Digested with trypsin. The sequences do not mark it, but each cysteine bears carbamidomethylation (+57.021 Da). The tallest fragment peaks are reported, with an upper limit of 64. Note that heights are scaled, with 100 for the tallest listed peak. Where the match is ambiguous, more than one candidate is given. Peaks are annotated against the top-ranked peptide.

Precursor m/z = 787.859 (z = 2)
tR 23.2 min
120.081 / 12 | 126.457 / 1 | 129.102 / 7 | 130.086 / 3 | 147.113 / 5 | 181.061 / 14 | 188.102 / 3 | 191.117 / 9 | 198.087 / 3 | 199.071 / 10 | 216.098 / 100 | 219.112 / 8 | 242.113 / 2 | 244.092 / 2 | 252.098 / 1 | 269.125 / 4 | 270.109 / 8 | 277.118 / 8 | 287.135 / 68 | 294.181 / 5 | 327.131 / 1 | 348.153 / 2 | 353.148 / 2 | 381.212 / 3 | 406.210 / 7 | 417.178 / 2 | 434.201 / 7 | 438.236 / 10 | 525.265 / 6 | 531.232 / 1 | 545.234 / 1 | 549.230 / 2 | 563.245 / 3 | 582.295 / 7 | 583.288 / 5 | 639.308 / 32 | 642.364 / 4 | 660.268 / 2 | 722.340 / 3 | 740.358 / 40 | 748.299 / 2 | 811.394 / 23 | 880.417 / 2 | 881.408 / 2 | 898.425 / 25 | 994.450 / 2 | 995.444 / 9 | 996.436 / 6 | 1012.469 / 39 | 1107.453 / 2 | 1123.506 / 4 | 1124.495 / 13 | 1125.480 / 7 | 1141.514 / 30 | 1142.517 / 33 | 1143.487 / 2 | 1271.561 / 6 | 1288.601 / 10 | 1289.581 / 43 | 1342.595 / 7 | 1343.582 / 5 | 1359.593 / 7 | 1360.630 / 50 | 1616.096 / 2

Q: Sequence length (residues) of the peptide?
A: A total of 16 residues.

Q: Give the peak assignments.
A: 120.081 F immonium | 129.102 y1-H2O+ | 130.086 y1-NH3+ | 147.113 y1+ | 188.102 a2+ | 191.117 int. AF-CO | 198.087 b2-H2O+ | 199.071 b2-NH3+ | 216.098 b2+ | 219.112 int. AF | 244.092 int. EN | 269.125 b3-H2O+ | 270.109 b3-NH3+ | 277.118 int. FE | 287.135 b3+ | 294.181 y2+ | 348.153 int. AFE | 381.212 y3+ | 406.210 a4+ | 417.178 b4-NH3+ | 434.201 b4+ | 438.236 y4+ | 525.265 y5+ | 545.234 b5-H2O+ | 563.245 b5+ | 639.308 y7+ | 660.268 b6-NH3+ | 722.340 y8-H2O+ | 740.358 y8+ | 811.394 y9+ | 880.417 y10-H2O+ | 881.408 y10-NH3+ | 898.425 y10+ | 994.450 y11-H2O+ | 995.444 y11-NH3+ | 1012.469 y11+ | 1123.506 y12-H2O+ | 1124.495 y12-NH3+ | 1141.514 y12+ | 1142.517 y12+ 13C | 1271.561 y13-NH3+ | 1342.595 y14-NH3+

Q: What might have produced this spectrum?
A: SQAFENSATGGSGSFK (confidence 99%)